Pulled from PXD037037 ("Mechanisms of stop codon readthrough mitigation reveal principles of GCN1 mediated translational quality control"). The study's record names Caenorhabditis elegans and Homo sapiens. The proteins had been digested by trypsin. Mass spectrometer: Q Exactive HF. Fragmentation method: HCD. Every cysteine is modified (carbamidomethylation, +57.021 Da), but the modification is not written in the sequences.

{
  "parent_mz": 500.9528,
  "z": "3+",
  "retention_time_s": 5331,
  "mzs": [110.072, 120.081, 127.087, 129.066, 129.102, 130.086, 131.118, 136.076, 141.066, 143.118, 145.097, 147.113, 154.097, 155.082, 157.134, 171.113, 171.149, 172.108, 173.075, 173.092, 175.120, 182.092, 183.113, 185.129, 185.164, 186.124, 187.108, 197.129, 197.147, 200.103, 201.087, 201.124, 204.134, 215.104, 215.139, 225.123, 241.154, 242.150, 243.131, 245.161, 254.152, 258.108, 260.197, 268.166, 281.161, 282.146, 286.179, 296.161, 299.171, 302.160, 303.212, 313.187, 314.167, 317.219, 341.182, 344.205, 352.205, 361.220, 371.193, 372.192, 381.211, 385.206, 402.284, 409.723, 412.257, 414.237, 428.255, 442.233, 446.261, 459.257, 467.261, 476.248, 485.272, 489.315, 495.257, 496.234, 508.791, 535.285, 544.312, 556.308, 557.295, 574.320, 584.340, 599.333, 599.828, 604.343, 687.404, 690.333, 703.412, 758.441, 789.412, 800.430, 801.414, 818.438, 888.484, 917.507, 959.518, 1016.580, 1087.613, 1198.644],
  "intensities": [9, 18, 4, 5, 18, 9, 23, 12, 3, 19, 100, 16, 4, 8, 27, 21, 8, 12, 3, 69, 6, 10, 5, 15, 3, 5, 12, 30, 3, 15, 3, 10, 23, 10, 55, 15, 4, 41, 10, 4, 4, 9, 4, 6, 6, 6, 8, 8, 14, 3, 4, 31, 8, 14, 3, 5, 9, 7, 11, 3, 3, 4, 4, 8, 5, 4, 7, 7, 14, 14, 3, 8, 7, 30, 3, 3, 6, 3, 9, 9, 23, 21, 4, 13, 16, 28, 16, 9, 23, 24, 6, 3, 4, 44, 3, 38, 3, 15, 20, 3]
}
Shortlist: {"TALQAVVDVDSVRK": "confident, 99%"}
PTMs: none | Elemental formula: C64H113N19O22 | Explained intensity: 60% | Bond coverage: 12 of 13 | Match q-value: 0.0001 | Measured neutral mass: 1499.837 Da | Residues whose order the peaks leave open: T1-A2
Peak annotations: y1-H2O (129.102) | y1-NH3 (130.086) | internal AV-CO (143.118) | a2 (145.097) | y1 (147.113) | b2-H2O (155.082) | internal AL-CO (157.134) | internal AV (171.113) | internal QA-CO (172.108) | b2 (173.092) | internal AL (185.129) | internal SV (187.108) | internal QA (200.103) | internal VD (215.104) | internal LQ (242.150) | y4++ (245.161) | b3-H2O (268.166) | b3 (286.179) | internal QAV (299.171) | y2 (303.212) | internal ALQ (313.187) | y6++ (352.205) | internal AVVD (385.206) | y3 (402.284) | y7++ (409.723) | internal LQAV (412.257) | b4 (414.237) | y8++ (459.257) | b5-H2O (467.261) | b5 (485.272) | y4 (489.315) | y9++ (508.791) | y10++ (544.312) | b6 (584.340) | y11-H2O++ (599.333) | y11-NH3++ (599.828) | y5 (604.343) | y6 (703.412) | y7-H2O (800.430) | y7-NH3 (801.414) | y7 (818.438) | y8 (917.507) | y9 (1016.580) | y10 (1087.613) | b12 (1198.644)